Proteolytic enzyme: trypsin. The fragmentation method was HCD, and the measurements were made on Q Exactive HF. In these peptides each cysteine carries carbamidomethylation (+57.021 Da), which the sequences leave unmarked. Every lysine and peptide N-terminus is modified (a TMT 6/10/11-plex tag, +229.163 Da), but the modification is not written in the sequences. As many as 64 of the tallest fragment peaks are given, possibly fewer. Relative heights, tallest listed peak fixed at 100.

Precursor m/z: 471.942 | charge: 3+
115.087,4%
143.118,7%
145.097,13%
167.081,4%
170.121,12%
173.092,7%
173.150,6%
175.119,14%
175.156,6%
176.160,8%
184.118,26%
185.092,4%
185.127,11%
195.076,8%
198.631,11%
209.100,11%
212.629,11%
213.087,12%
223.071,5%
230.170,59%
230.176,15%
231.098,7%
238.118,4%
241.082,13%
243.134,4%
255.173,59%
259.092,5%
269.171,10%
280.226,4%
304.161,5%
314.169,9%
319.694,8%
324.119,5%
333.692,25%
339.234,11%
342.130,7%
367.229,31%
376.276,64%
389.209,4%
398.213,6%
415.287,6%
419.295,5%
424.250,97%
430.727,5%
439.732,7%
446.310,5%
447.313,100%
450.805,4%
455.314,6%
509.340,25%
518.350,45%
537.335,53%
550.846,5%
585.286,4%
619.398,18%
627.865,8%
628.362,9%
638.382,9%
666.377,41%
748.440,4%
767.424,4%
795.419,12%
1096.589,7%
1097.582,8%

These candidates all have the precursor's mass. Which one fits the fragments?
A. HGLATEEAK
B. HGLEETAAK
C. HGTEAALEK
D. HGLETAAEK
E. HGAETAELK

The answer is HGLEETAAK, option B. Ion types: b and y; matched: 8 for A, 15 for B, 5 for C, 11 for D and 5 for E.

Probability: 99%
Annotated peaks: int TA-CO at 145.10; int TA at 173.09; b_1 2+ at 184.12; b_2 2+ at 212.63; int ET-H2O at 213.09; whole tag at 230.17; int ET at 231.10; int EE-H2O at 241.08; int LE at 243.13; int EE at 259.09; b_3 2+ at 269.17; b_4 2+ at 333.69; a_1 at 339.23; b_1 at 367.23; y_1 at 376.28; b_5-H2O 2+ at 389.21; b_5 2+ at 398.21; b_2 at 424.25; y_6-NH3 2+ at 430.73; b_6-H2O 2+ at 439.73; y_2 at 447.31; a_3 at 509.34; y_3 at 518.35; b_3 at 537.34; y_4 at 619.40; a_4 at 638.38; b_4 at 666.38; y_5 at 748.44; a_5 at 767.42; b_5 at 795.42